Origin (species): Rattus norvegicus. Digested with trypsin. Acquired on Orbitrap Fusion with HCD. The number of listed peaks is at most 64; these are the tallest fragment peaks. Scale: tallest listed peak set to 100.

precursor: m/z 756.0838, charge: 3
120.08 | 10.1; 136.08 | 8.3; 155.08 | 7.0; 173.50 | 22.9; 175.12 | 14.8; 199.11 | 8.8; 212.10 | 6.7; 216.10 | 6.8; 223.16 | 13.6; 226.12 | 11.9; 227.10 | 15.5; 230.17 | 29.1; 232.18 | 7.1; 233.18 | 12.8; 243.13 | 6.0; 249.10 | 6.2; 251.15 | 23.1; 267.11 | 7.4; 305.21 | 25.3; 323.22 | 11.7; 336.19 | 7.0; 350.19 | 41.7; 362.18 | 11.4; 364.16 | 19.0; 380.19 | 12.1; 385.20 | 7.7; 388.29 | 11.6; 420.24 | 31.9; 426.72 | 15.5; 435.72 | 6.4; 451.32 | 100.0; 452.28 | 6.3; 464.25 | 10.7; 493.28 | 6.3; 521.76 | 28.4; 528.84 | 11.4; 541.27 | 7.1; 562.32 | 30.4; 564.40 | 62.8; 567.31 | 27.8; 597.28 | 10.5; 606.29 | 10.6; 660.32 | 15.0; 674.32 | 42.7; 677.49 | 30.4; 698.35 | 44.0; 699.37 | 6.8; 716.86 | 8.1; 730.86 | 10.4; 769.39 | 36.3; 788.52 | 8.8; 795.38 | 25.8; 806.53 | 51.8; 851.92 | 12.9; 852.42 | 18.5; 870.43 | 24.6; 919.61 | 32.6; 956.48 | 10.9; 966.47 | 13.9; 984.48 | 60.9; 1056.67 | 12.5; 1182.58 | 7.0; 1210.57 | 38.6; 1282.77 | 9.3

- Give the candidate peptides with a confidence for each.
  1) [+304.2071]-DFMATNPEHLEILK[+304.2071] - 99%

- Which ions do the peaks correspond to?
  451.32	y1+
564.40	y2+
677.49	y3+
806.53	y4+
919.61	y5+
1056.67	y6+
528.84	y6++
1282.77	y8+
420.24	b1+
567.31	b2+
698.35	b3+
769.39	b4+
870.43	b5+
984.48	b6+
1210.57	b8+
674.32	b9++
730.86	b10++
795.38	b11++
851.92	b12++
788.52	y4-H2O+
852.42	b5-H2O+
966.47	b6-H2O+
956.48	a6+
1182.58	a8+
199.11	int(PE-CO)
212.10	int(NP)
216.10	int(TN)
223.16	int(HL-CO)
227.10	int(PE)
243.13	int(LE)
249.10	int(EH-H2O)
251.15	int(HL)
267.11	int(EH)
362.18	int(EHL-H2O)
364.16	int(PEH)
380.19	int(EHL)
493.28	int(HLEI)
606.29	int(PEHLE)
120.08	F immonium
305.21	intact tag

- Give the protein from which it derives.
  alpha-1,2-Mannosidase (Edem3, A0A8I6AKY3), residues 581 to 594; it is shared, with other genes numbering 1.

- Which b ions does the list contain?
  b1, b2, b3, b4, b5, b6, b8, b9, b10, b11 and b12.

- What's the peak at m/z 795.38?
  m/z 795.38 corresponds to b11++, i.e. the first 11 residues (DFMATNPEHLE), charge 2+.

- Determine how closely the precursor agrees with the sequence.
  The mass error is -1.3 ppm, as the calculated m/z is 756.0848.